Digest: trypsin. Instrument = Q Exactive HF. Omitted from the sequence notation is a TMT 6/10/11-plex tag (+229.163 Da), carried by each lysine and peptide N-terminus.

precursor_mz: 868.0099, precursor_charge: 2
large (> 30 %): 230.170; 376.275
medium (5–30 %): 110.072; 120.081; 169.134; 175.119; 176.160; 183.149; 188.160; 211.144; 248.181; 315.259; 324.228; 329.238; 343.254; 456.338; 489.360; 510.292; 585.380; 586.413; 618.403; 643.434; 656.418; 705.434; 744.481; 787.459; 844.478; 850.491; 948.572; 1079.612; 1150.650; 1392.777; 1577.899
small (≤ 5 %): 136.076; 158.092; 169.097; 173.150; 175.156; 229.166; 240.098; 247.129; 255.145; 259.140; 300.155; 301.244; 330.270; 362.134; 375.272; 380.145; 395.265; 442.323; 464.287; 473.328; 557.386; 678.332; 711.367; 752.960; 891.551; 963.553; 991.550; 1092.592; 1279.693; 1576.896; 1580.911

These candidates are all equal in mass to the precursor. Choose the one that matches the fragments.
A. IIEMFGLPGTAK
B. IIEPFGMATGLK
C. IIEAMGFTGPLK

Selected: C, IIEAMGFTGPLK.

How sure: almost certain, 99%
Peak annotations: 120.081 imm(F), 183.149 internal PL-CO, 211.144 internal PL, 230.170 tag ion, 315.259 a1, 343.254 b1, 376.275 y1, 456.338 b2, 489.360 y2, 557.386 a3, 585.380 b3, 586.413 y3, 643.434 y4, 656.418 b4, 744.481 y5, 787.459 b5, 844.478 b6, 891.551 y6, 948.572 y7, 963.553 a7, 991.550 b7, 1079.612 y8, 1092.592 b8, 1150.650 y9, 1279.693 y10, 1392.777 y11